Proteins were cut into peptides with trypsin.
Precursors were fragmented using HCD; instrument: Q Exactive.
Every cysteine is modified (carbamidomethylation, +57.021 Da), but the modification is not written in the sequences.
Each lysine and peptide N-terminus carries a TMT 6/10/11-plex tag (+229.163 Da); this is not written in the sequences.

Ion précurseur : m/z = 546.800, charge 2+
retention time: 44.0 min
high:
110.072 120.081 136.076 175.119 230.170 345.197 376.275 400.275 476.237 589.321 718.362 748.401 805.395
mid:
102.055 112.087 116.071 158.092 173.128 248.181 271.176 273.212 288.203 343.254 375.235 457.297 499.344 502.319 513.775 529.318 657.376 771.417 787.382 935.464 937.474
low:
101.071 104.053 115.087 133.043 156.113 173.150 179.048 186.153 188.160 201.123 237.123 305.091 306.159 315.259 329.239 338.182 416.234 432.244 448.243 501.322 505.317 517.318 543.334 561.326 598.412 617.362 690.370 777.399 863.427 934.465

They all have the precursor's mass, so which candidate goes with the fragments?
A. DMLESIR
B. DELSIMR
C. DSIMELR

Option A.

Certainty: 0.99
Peak identities:
imm E: 102.055
imm M: 104.053
imm R-NH3: 112.087
y(1)-NH3: 158.092
y(1): 175.119
tag ion: 230.170
y(2)-NH3: 271.176
y(2): 288.203
b(1): 345.197
y(3): 375.235
a(2): 448.243
b(2): 476.237
a(3): 561.326
b(3): 589.321
y(5): 617.362
a(4): 690.370
b(4): 718.362
y(6): 748.401
a(5): 777.399
b(5)-H2O: 787.382
b(5): 805.395